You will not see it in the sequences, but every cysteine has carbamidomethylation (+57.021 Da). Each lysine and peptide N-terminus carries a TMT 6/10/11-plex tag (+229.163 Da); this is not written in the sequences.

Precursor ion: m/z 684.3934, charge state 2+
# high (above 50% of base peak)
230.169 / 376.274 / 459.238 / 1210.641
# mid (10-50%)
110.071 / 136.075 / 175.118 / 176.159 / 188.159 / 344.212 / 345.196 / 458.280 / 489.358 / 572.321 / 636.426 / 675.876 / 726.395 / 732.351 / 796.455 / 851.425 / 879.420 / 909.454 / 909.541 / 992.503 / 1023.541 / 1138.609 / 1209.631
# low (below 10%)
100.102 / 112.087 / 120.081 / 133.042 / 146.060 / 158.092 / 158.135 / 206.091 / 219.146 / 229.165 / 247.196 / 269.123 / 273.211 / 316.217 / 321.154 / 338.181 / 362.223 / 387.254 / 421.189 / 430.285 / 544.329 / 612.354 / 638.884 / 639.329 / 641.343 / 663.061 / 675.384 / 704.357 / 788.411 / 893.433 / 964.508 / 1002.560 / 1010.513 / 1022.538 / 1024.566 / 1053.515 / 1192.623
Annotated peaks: whole tag (230.169), b2 (459.238), y1 (376.274), b5 (879.420), y4 (796.455), b4 (732.351), y5 (909.541), b3 (572.321), y2 (489.358), b6 (992.503), y3 (636.426), b1 (344.212), p-NH3++ (675.876), a5 (851.425), y6 (1024.566), a4 (704.357), a1 (316.217), a6 (964.508), immonium F (120.081), p-H2O++ (675.384), a3 (544.329), internal ICF (421.189), immonium C(cam) (133.042)
Candidates: {"NDICFIK": "99%"}
PTMs: only the fixed ones; Monoisotopic mass: 1366.7685 Da; Mass error: +2.8 ppm; Bonds covered: 6 of 6; Taxon: Nematostella vectensis; Measured neutral mass: 1366.772 Da; Residues whose order the peaks leave open: none

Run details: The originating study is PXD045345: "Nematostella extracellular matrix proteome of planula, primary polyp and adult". The sample was taken from Nematostella vectensis. Experimental condition: material: decellularized mesoglea (extracellular matrix). The proteins were cleaved with trypsin. Instrument for these spectra: Q Exactive.